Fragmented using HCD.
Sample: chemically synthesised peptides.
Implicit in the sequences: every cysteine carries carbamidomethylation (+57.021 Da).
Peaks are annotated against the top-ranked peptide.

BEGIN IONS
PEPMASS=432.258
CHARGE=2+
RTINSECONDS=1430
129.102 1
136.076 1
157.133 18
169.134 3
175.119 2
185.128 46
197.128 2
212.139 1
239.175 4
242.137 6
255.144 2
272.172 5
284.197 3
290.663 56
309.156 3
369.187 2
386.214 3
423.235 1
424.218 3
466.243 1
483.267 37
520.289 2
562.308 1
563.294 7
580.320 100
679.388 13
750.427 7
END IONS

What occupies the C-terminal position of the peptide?
Residue: arginine (R).

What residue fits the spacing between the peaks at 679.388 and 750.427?
Difference 71.039, in line with alanine (A) (residue mass 71.037).

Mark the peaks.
{"y1 +R": 175.119, "y2 +P": 272.172, "y3 +N": 386.214, "y4 +P": 483.267, "y4++": 242.137, "y5 +P": 580.320, "y5++": 290.663, "y6 +V": 679.388, "y7 +A": 750.427, "b2 +LA": 185.128, "b3 +V": 284.197, "y2-NH3": 255.144, "y3-NH3": 369.187, "y4-NH3": 466.243, "y5-NH3": 563.294, "a2": 157.133, "internal VP-CO": 169.134, "internal VP": 197.128, "internal PPN": 309.156}

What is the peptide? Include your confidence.
1) LAVPPNPR: 0.99

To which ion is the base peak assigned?
What appears at m/z 580.320 is y5, namely the last 5 residues (PPNPR), charge 1+.

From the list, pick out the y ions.
y1, y2, y3, y4, y5, y6 and y7.

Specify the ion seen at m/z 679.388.
The ion y6 accounts for m/z 679.388: the last 6 residues (VPPNPR), charge 1+.

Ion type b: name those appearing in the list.
b2 and b3.